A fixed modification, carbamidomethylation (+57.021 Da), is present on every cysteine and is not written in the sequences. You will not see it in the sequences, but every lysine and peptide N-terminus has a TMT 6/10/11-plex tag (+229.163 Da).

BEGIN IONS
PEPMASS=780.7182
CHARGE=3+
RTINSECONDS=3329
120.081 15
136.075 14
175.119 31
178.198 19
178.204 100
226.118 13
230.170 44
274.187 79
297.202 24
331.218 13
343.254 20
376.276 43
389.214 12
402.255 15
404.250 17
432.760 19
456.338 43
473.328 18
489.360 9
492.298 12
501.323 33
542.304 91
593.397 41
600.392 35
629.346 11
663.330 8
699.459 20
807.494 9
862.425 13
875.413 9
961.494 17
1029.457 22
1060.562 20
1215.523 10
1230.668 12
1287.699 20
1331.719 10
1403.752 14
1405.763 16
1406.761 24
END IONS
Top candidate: ILHVN(+0.98)GFNGEGGEEDPQAAR [0.90]
PTMs: deamidation on N5
Molecular formula: C97[13C]4H155N28[15N]O35
Calculated mass: 2339.1345 Da
Mass error: -0.7 ppm
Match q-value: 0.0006
Source protein: Guanine nucleotide-binding protein G(s) subunit alpha isoforms XLas (Gnas, Q6R0H7)
Location: 801-820
Taxon: Mus musculus
Measured neutral mass: 2339.133 Da
Order taken from the database: V4-N5, F7-N8, G9-E10, G11-D15, P16-A19
Marked peaks: [(542.304, "y5"), (230.170, "whole tag"), (456.338, "b2"), (593.397, "b3"), (175.119, "y1"), (297.202, "b3(2+)"), (1029.457, "y10"), (343.254, "b1"), (432.760, "b6(2+)"), (404.250, "b5(2+)"), (120.081, "immonium F"), (1215.523, "y12"), (807.494, "b5")]

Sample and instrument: Organism: Mus musculus. The sample: run type: fraction series; material: liver; genotype: Hlcs floxed; time: 24 h fasted; tmt mix: eGFP-injected control and iCre-injected Hlcs liver knockout; fraction: 15. enzyme=trypsin. Tandem mass spectra were obtained on Orbitrap Fusion Lumos by means of HCD fragmentation.